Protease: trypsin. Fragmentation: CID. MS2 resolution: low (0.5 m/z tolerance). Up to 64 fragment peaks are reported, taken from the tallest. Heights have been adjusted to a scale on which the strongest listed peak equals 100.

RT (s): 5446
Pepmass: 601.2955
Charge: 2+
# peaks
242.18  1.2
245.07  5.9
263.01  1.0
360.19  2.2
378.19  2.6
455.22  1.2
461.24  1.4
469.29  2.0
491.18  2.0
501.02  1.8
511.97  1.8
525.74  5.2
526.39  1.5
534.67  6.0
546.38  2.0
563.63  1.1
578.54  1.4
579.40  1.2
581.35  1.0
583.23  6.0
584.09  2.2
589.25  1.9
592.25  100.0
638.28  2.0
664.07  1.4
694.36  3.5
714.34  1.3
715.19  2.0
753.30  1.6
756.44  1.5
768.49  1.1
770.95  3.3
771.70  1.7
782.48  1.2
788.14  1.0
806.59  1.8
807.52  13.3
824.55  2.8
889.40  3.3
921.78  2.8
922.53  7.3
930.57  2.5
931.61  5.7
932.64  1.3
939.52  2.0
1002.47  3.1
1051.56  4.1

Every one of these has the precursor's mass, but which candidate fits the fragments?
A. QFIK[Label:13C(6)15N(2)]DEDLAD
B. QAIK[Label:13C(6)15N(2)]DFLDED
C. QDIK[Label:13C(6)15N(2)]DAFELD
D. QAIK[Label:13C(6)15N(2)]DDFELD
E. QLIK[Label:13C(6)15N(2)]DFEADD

Final answer: B, QAIK[Label:13C(6)15N(2)]DFLDED.

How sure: 99%
Peak assignments: y3 378.19, y7 889.40, y8 1002.47, b7 824.55, b8 939.52, y2-H2O 245.07, y3-H2O 360.19, b6-NH3 694.36, b7-NH3 807.52, b8-NH3 922.53, b9-NH3 1051.56, parent-H2O++ 592.25